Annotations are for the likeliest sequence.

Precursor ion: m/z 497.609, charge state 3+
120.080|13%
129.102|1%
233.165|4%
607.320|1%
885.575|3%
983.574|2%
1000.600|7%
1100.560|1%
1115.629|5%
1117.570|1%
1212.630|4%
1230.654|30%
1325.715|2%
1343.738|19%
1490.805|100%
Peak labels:
- 120.080: imm F
- 233.165: a2
- 607.320: y10-17^2
- 885.575: y7
- 983.574: y8-17
- 1000.600: y8
- 1115.629: y9
- 1230.654: y10
- 1343.738: y11
- 1490.805: precursor
Putative peptide: FLDDDRQKGRKL (90%)
PTMs: none | Molecular formula: C64H107N21O20 | Theoretical neutral mass: 1489.8001 Da | Explained intensity: 95% | Protein: Coiled-coil domain-containing protein 85C (CCDC85C, A6NKD9) | Protein positions: 90-101 | Species: Homo sapiens | Measured neutral mass: 1489.805 Da

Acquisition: The sample was prepared from Homo sapiens. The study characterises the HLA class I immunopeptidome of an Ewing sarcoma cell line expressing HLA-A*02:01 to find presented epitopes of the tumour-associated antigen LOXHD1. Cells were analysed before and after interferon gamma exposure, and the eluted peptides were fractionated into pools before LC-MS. Sample details: run type: fraction series; strain: SK-N-MC expressing HLA-A*02:01; material: cells; health: Ewing sarcoma; treatment: untreated; extract: HLA class I peptides (bb7.2 immunoprecipitation); fraction: 5. Data were acquired on peptides that had not been treated with a protease. For these measurements the instrument was Orbitrap Fusion.